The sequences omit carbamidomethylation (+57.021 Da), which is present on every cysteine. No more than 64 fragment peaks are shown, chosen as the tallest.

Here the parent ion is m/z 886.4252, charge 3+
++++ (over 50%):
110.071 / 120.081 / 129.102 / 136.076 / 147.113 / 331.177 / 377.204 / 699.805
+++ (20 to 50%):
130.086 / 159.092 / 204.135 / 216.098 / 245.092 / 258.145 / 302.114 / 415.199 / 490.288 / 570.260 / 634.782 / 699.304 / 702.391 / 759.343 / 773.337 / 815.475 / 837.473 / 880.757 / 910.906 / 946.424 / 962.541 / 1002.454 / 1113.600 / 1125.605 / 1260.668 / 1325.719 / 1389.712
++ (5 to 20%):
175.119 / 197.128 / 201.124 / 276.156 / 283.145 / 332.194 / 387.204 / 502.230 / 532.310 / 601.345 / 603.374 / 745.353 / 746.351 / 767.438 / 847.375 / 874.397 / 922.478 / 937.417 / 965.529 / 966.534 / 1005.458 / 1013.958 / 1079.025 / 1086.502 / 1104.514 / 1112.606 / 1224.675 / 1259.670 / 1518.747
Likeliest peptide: TGGGWNAYTTADHTVYFLTGIAANR [90%]
Elemental formula: C119H173N33O37
Precursor mass error: -5.0 ppm
Intensity explained: 26%
Precursor neutral mass: 2656.254 Da
Residues whose order the peaks leave open: T1-G3, G4-H13, G20-N24
Assignments: 175.119 = y1, 601.345 = y6, 702.391 = y7, 815.475 = y8, 962.541 = y9, 1125.605 = y10, 1224.675 = y11, 1325.719 = y12, 216.098 = b3, 880.757 = prec-NH3+++, 110.071 = immonium H, 120.081 = immonium F, 136.076 = immonium Y, 159.092 = immonium W

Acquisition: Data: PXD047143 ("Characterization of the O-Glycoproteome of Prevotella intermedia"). The sample comes from Prevotella intermedia ATCC 25611 = DSM 20706. Sample details: strain: ATCC 25611. The enzyme used for digestion was trypsin. Instrument used: Orbitrap Fusion Lumos.